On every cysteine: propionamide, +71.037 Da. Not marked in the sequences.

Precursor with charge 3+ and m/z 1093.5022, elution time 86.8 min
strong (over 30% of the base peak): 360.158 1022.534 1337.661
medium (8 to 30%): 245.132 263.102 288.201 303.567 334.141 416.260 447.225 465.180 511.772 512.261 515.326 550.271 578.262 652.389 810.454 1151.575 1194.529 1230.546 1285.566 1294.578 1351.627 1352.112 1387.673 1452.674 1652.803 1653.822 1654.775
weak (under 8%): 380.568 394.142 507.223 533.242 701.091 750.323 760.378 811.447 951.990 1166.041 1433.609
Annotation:
288.20,y2
416.26,y3
515.33,y4
652.39,y5
810.45,y7
1022.53,y9
511.77,y9++
1151.58,y10
1337.66,y11
1452.67,y12
1652.80,y14
1166.04,y20++
1194.53,y21++
1294.58,y23++
245.13,b2
360.16,b3
507.22,b4
578.26,b5
1285.57,y23-H2O++
550.27,a5
263.10,int. DF
334.14,int. DFA
394.14,int. MDF
447.23,int. DFAI
465.18,int. MDFA
Peptide: LMDFAIEAGDEEGTFSLDWEPDSAHVQLR
How sure: 0.99
Modified residues: none; Chemical formula: C144H212N36O50S; Calculated monoisotopic mass: 3277.4874 Da; Precursor error: -0.8 ppm; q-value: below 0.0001; Source protein: Cadherin-16 (CDH16, Q5E9G7); Residues: 485-513; Neutral mass: 3277.485 Da; Order taken from the database: L1-M2, E7-A8, D10-F15, S16-L17, P21-D22, S23-A24, L28-R29

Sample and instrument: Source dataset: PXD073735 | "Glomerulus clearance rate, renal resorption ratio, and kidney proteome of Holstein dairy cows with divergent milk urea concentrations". The biological material was derived from Bos taurus. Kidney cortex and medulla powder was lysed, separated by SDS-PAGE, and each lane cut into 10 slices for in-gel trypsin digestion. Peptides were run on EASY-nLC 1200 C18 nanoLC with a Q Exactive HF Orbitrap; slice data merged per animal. Conditions of this sample: strain: German Holstein; material: kidney cortex and medulla; medium: total mixed ration, 15% crude protein. Proteins were digested with trypsin. Instrument | Q Exactive HF.